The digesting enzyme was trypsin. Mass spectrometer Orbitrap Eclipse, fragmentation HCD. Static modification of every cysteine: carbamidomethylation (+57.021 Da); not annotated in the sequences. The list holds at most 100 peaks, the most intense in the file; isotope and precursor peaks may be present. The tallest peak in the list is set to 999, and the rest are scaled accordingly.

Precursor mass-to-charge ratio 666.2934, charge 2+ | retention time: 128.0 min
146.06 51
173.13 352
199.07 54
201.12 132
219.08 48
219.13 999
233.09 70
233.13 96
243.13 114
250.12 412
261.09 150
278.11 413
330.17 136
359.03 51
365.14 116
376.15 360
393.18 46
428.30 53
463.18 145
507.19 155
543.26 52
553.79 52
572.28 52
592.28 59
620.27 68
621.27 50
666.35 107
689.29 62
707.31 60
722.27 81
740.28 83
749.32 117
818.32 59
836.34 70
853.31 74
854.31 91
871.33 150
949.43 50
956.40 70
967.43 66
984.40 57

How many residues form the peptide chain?
Residues: 11.

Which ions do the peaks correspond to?
mz,ion
219.13,y2
967.43,y8
278.11,b2
365.14,b3
740.28,b6
871.33,b7
984.40,b8
201.12,y2-H2O
330.17,y3-H2O
949.43,y8-H2O
261.09,b2-NH3
722.27,b6-H2O
853.31,b7-H2O
854.31,b7-NH3
250.12,a2
243.13,internal-LE
376.15,internal-PYD
463.18,internal-SPYD
507.19,internal-PYDM
620.27,internal-PYDML
749.32,internal-PYDMLE
621.27,internal-PYDML M+1

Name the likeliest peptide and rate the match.
1. NYSPYDMLESI, probability 99%

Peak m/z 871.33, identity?
Ion b7 is the peak at m/z 871.33: the first 7 residues (NYSPYDM), charge 1+.

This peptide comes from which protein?
Annexin (Anxa2, A0A8C2QG32), residues 234 to 244.

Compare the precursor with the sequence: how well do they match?
The calculated value is m/z 666.2948, and the resulting error is -2.2 ppm.

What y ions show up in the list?
y2 and y8.